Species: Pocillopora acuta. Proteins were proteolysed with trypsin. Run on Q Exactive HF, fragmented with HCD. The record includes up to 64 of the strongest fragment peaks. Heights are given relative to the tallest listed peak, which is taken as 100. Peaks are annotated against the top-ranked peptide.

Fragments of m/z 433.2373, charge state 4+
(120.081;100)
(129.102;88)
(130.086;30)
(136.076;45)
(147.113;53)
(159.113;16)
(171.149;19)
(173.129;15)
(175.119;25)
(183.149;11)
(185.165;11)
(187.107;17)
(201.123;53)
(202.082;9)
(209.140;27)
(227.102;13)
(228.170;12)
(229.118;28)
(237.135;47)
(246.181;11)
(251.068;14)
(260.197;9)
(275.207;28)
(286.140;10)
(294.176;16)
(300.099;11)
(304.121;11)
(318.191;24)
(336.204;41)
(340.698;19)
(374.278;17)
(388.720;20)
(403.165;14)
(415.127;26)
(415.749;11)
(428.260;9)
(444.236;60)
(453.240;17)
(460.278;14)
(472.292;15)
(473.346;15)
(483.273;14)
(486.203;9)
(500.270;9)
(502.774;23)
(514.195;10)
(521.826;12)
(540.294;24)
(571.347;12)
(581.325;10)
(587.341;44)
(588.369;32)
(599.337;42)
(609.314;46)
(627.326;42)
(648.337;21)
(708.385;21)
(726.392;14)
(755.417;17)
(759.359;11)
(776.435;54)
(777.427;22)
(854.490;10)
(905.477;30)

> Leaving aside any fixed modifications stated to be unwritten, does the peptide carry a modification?
Nope.

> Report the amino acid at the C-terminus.
Lysine (K).

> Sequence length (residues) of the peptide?
It contains 16 residues.

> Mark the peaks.
m/z 120.081: F immonium
m/z 129.102: y1-H2O
m/z 130.086: y1-NH3
m/z 147.113: y1
m/z 159.113: internal-SV-CO
m/z 187.107: internal-SV
m/z 201.123: internal-VE-CO
m/z 209.140: a2
m/z 228.170: internal-VK
m/z 229.118: internal-VE
m/z 237.135: b2
m/z 275.207: y2
m/z 286.140: internal-VEG
m/z 318.191: b3-H2O
m/z 336.204: b3
m/z 374.278: y3
m/z 388.720: y7^2
m/z 403.165: internal-GMDV
m/z 444.236: y8-H2O^2
m/z 453.240: y8^2
m/z 473.346: y4
m/z 483.273: b4
m/z 502.774: y9^2
m/z 540.294: b5
m/z 571.347: y5-NH3
m/z 588.369: y5
m/z 609.314: b6-H2O
m/z 627.326: b6
m/z 708.385: b7-H2O
m/z 726.392: b7
m/z 776.435: y7
m/z 905.477: y8

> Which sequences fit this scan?
HVVFGSVVEGMDVVKK (99%)

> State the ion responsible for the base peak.
The annotation at m/z 120.081 is F immonium, which stands for the immonium ion of phenylalanine.

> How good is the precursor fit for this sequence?
Referenced to the computed m/z of 433.2381, the error is -1.8 ppm.